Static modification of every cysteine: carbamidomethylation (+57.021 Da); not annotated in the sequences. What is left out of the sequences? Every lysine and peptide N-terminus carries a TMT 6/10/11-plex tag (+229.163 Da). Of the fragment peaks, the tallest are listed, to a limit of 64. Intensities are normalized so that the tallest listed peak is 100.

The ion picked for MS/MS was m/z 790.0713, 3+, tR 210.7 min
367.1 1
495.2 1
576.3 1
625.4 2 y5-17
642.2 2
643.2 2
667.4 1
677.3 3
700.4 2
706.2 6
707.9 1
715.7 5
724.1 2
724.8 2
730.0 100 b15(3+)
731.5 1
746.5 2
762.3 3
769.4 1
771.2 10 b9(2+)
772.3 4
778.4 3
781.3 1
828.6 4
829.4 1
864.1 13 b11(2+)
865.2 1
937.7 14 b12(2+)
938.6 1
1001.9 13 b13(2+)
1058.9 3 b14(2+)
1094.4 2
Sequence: EQPLDEELKDAFQNAY
Estimated confidence: 0.85
Runners-up: n/a
Mods: only the fixed ones | Elemental formula: C100[13C]8H164N22[15N]2O35 | Calculated monoisotopic mass: 2367.2000 Da | Error: -3.3 ppm | Matched intensity: 75% | Backbone bonds with an ion: 6 of 15 | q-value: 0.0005 | Observed mass: 2367.192 Da | Specificity: one end was not made by the enzyme

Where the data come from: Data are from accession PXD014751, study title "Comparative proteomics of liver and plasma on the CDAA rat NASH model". In terms of species, the sample is from Rattus norvegicus. Liver homogenised, or plasma depleted of six abundant proteins; SDS denaturation, TCEP/iodoacetamide, acetone precipitation, trypsin/LysC digest, TMT labelling, high-pH reversed-phase fractionation into 8 fractions; nanoLC C18 75 cm, Orbitrap Fusion Lumos SPS-MS3. Conditions of this sample: strain: Han Wistar (RjHan:WI); time: 12 weeks on diet; diet: CDAA and CSAA animals mixed in one TMT plex. Digest: trypsin. The peptide ions were fragmented by CID; the mass spectrometer was Orbitrap Fusion Lumos. Fragment tolerance: 0.5 m/z.